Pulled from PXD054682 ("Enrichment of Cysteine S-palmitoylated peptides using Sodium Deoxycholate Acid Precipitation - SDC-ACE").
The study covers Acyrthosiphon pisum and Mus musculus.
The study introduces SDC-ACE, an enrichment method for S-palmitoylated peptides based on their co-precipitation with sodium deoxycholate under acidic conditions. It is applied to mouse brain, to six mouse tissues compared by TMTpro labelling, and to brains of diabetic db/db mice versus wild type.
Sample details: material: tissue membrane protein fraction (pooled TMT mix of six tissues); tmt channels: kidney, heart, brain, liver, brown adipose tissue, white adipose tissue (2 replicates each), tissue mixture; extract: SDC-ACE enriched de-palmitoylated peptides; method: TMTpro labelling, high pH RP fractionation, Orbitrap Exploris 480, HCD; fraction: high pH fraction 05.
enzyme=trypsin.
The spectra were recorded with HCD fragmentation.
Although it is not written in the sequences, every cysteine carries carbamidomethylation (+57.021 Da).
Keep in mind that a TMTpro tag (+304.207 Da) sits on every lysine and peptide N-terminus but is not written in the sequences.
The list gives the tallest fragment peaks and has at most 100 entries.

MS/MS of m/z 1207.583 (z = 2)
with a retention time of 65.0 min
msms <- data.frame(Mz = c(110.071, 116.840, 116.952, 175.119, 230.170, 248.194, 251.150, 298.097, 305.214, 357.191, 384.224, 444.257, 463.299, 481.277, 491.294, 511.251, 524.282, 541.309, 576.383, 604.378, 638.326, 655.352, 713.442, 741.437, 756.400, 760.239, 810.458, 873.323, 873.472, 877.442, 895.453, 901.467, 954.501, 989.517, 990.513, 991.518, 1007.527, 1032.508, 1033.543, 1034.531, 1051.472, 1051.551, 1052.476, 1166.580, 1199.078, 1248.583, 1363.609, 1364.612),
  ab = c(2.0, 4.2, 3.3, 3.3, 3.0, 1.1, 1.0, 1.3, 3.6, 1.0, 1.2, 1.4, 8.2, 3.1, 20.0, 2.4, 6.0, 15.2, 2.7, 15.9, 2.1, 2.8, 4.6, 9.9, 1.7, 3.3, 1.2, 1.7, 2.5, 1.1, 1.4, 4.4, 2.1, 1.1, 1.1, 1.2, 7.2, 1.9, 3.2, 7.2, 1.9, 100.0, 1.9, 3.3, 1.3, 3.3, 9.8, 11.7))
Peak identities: 175.119 is y1, 444.257 is y4, 541.309 is y5, 655.352 is y6, 756.400 is y7, 954.501 is y9, 1051.551 is y10, 1166.580 is y11, 491.294 is b1, 604.378 is b2, 741.437 is b3, 901.467 is b4, 1032.508 is b5, 1248.583 is b7, 1363.609 is b8, 524.282 is y5-NH3, 638.326 is y6-NH3, 1033.543 is y10-H2O, 1034.531 is y10-NH3, 463.299 is a1, 576.383 is a2, 713.442 is a3, 873.472 is a4, 1199.078 is precursor-NH3^2, 251.150 is int(LH), 298.097 is int(HC), 511.251 is int(PPTTN), 110.071 is imm(H), 305.214 is cleaved tag, 1364.612 is b8 iso1
Peptide: WLHCMTDDPPTTNPPTAR, probability 0.99
PTMs: only the fixed ones
Chemical formula: C98[13C]7H161N27[15N]2O32S2
Monoisotopic mass: 2413.1479 Da
Intensity explained: 86%
Bond coverage: 13 of 17
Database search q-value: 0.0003
Neutral mass: 2413.151 Da
Residues the ladder does not order: T6-D7, P10-T11, P15-A17